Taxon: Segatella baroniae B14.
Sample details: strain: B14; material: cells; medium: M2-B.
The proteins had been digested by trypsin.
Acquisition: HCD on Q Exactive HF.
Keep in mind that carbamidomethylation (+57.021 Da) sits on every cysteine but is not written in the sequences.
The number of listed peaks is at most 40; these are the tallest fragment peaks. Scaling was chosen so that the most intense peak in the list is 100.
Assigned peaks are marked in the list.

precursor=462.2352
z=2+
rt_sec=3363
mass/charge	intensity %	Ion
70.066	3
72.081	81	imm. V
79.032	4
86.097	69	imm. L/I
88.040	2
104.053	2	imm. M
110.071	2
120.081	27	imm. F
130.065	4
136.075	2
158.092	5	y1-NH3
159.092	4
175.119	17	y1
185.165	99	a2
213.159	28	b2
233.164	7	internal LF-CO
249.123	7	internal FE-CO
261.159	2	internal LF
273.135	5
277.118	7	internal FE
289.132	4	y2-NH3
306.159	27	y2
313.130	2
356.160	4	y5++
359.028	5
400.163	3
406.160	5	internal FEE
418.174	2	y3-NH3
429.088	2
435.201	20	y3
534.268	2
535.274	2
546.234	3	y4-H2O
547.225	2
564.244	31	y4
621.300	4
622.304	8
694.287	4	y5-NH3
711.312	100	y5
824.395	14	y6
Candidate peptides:
- VLFEEMR (99%)
Elemental formula: C41H66N10O12S
Calculated monoisotopic mass: 922.4582 Da
Precursor error: -2.6 ppm
Share of listed intensity explained: 91%
Cleavages seen: 6 of 6
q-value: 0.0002
From protein: Periplasmic heavy metal sensor (PBR_1973, D8DWE1)
Location: 70-76
Neutral mass: 922.456 Da
Residues whose order the peaks leave open: none